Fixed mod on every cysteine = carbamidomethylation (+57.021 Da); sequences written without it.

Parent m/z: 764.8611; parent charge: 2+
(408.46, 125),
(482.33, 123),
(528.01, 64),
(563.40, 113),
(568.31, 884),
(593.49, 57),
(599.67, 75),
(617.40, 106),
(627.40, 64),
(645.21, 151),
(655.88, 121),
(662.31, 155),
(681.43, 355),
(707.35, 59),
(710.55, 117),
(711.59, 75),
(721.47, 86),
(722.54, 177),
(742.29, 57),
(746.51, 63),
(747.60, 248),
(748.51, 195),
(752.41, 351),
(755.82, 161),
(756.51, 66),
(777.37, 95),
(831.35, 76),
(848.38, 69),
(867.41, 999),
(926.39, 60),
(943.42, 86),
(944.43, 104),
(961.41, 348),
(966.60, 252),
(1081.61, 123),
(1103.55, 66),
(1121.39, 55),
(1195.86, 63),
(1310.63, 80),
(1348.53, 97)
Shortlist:
1) AFDNDVDALCNLR[+6.0201] (near certain, 99%)
Formula: C57[13C]6H99N19O23S
Monoisotopic mass: 1527.7083 Da
Error: -0.4 ppm
Backbone bonds with an ion: 9 of 12
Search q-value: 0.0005
Source protein: Propionyl-CoA carboxylase beta chain, mitochondrial (Pccb, Q99MN9)
Protein's organism: Mus musculus
Precursor neutral mass: 1527.708 Da
Order taken from the database: A1-F2, D3-N4, N11-L12
Identified fragments: 408.46 y3, 568.31 y4, 681.43 y5, 752.41 y6, 867.41 y7, 966.60 y8, 1081.61 y9, 1310.63 y11, 655.88 y11 2+, 563.40 b5, 662.31 b6, 777.37 b7, 848.38 b8, 961.41 b9, 1121.39 b10, 1348.53 b12, 645.21 b6-NH3, 831.35 b8-NH3, 943.42 b9-H2O, 944.43 b9-NH3, 1103.55 b10-H2O, 755.82 precursor-H2O 2+

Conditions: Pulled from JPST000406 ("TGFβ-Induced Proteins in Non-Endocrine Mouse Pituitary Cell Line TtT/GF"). The sample was prepared from Mus musculus. Sample details: strain: TtT/GF; material: cultured cells; silac mix: vehicle (light) and SB431542 TGFβ receptor I inhibitor (heavy); fraction: fraction 2. Digestion protease: trypsin. Spectrometer: LTQ Orbitrap. Fragment masses are of low resolution, good to about 0.5 m/z.